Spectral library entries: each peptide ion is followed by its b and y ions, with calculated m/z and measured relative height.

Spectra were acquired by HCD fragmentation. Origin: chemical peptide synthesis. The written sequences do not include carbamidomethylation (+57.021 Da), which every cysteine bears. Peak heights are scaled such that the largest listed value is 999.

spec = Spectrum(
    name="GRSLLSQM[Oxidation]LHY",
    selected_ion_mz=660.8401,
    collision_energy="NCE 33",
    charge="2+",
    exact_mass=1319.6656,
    masses=np.array([182.08, 214.13, 301.16, 319.14, 371.71, 414.25, 432.22, 445.23, 501.77, 527.33, 570.30, 614.36, 742.42, 794.35, 889.46, 907.43, 1002.54, 1020.52]),
    heights=np.array([250, 62, 21, 999, 83, 42, 114, 250, 10, 208, 364, 104, 323, 83, 364, 31, 489, 21]),
    ann=["y1", "b2", "b3", "y2", "b7++", "b4", "y3", "b8++", "b9++", "b5", "b10++", "b6", "b7", "y6", "b8", "y7", "b9", "y8"]
)

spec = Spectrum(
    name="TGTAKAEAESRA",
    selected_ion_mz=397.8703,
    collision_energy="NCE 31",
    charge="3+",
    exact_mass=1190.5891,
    masses=np.array([159.08, 246.16, 260.12, 333.19, 431.22, 462.23, 466.74, 517.27, 533.27, 545.78, 662.31, 733.35, 861.44, 932.48]),
    heights=np.array([270, 40, 40, 430, 400, 380, 220, 230, 430, 440, 519, 999, 150, 50]),
    ann=["b2", "y2", "b3", "y3", "y8++", "y4", "y9++", "y10++", "y5", "y11++", "y6", "y7", "y8", "y9"]
)

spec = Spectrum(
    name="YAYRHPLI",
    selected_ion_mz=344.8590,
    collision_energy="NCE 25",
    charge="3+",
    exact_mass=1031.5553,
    masses=np.array([132.10, 235.11, 245.19, 277.64, 342.24, 346.17, 394.70, 399.73, 435.25, 451.24, 554.27, 635.40, 691.33]),
    heights=np.array([559, 90, 90, 50, 180, 519, 250, 110, 619, 90, 220, 50, 999]),
    ann=["y1", "b2", "y2", "b4++", "y3", "b5++", "b6++", "y6++", "y7++", "b7++", "b4", "y5", "b5"]
)

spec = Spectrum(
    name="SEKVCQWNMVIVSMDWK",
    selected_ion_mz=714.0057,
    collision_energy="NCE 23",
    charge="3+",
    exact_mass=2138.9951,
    masses=np.array([333.19, 439.73, 444.25, 516.73, 579.26, 582.25, 631.79, 666.29, 688.33, 732.33, 765.36, 878.44, 918.41, 977.51, 1032.46, 1108.55, 1163.50, 1262.57]),
    heights=np.array([125, 62, 62, 250, 62, 500, 375, 437, 187, 125, 687, 999, 62, 312, 62, 125, 187, 125]),
    ann=["y2", "y7++", "b4", "b8++", "y4", "b9++", "b10++", "y5", "b11++", "b6", "y6", "y7", "b7", "y8", "b8", "y9", "b9", "b10"]
)

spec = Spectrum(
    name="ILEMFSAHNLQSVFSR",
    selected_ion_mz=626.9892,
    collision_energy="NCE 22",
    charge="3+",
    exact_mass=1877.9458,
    masses=np.array([227.18, 356.22, 409.22, 487.26, 508.29, 544.29, 578.79, 595.32, 623.32, 634.33, 642.82, 696.85, 723.38, 762.37, 826.90, 883.44]),
    heights=np.array([260, 90, 40, 30, 20, 20, 30, 80, 100, 20, 40, 200, 50, 240, 999, 190]),
    ann=["b2", "b3", "y3", "b4", "y4", "y9++", "b10++", "y5", "y11++", "b5", "b11++", "y12++", "y6", "y13++", "y14++", "y15++"]
)

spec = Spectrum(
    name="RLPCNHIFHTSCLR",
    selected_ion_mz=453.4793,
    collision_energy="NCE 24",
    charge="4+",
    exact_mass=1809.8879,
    masses=np.array([175.12, 270.19, 318.66, 387.19, 389.69, 390.87, 392.53, 426.22, 446.23, 448.23, 455.23, 460.72, 514.57, 517.27, 519.77, 527.28, 535.27, 585.80, 588.30, 636.31, 641.32, 642.82, 778.38, 1038.53]),
    heights=np.array([115, 77, 192, 77, 346, 115, 307, 192, 192, 999, 77, 115, 38, 192, 192, 115, 423, 115, 230, 346, 154, 38, 38, 38]),
    ann=["y1", "b2", "y5++", "y6++", "b6++", "y9+++", "b9+++", "b10+++", "b7++", "y3", "b11+++", "y7++", "y12+++", "y8++", "b8++", "b4", "y4", "y9++", "b9++", "y5", "b5", "y10++", "b6", "b8"]
)

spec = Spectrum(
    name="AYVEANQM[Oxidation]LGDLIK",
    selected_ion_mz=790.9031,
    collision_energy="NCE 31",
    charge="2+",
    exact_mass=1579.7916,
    masses=np.array([147.11, 235.11, 260.20, 334.18, 373.28, 463.22, 467.26, 488.31, 524.28, 534.26, 545.33, 559.80, 624.32, 648.30, 658.41, 673.85, 776.36, 805.45, 923.39, 933.51, 1047.55, 1118.59, 1247.63, 1346.70]),
    heights=np.array([220, 999, 110, 280, 90, 130, 20, 60, 20, 50, 250, 30, 20, 20, 180, 40, 30, 170, 20, 110, 270, 330, 270, 80]),
    ann=["y1", "b2", "y2", "b3", "y3", "b4", "y8++", "y4", "y9++", "b5", "y5", "y10++", "y11++", "b6", "y6", "y12++", "b7", "y7", "b8", "y8", "y9", "y10", "y11", "y12"]
)

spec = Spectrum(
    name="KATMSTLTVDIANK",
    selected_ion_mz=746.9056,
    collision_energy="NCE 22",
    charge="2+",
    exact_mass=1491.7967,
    masses=np.array([147.11, 200.14, 261.16, 332.19, 432.23, 445.28, 560.30, 733.39, 760.42, 873.50, 933.51, 974.55, 1048.53, 1061.58, 1161.62, 1192.62, 1232.66, 1293.67, 1364.71]),
    heights=np.array([200, 399, 599, 399, 399, 999, 200, 399, 599, 399, 200, 399, 799, 599, 200, 200, 399, 599, 599]),
    ann=["y1", "b2", "y2", "y3", "b4", "y4", "y5", "b7", "y7", "y8", "b9", "y9", "b10", "y10", "b11", "y11", "b12", "y12", "y13"]
)